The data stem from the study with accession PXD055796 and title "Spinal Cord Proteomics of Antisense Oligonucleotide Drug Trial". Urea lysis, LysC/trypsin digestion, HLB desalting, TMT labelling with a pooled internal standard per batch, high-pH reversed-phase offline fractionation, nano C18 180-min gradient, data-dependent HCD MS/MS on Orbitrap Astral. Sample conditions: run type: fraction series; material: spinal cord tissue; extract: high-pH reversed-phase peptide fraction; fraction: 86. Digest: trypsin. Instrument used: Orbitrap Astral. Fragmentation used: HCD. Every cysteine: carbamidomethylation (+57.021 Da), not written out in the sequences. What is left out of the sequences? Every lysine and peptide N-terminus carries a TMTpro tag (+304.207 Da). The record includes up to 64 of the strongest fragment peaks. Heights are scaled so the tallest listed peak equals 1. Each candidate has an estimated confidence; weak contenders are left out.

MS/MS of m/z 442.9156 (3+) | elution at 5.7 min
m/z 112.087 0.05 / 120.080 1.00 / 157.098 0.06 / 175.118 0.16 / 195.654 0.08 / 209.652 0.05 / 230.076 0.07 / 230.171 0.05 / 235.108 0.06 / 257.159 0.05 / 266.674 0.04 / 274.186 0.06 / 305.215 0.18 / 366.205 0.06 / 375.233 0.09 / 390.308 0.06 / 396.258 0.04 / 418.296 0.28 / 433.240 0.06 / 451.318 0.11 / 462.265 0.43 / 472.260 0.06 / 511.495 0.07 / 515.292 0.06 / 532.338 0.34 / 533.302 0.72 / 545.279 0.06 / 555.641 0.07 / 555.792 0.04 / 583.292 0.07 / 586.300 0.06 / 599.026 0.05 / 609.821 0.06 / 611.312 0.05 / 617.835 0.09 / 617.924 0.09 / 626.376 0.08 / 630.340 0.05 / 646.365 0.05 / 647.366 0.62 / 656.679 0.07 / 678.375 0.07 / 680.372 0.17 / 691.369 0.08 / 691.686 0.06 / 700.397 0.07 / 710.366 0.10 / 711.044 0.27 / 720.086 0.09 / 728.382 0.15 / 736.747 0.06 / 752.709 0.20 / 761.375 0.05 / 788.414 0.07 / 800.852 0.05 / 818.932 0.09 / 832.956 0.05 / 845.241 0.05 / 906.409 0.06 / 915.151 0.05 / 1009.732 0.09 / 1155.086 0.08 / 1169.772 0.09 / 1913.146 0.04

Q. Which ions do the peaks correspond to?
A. 120.080 -> immonium F; 533.302 -> y(5); 647.366 -> b(3); 462.265 -> y(4); 532.338 -> b(2); 418.296 -> b(1); 305.215 -> intact tag; 680.372 -> y(6); 175.118 -> y(1); 375.233 -> y(3); 230.076 -> int. ND; 274.186 -> y(2); 515.292 -> y(5)-H2O; 257.159 -> y(2)-NH3; 112.087 -> immonium R-NH3; 630.340 -> b(3)-NH3

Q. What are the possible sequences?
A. LNDFASTVR
Confidence: 99%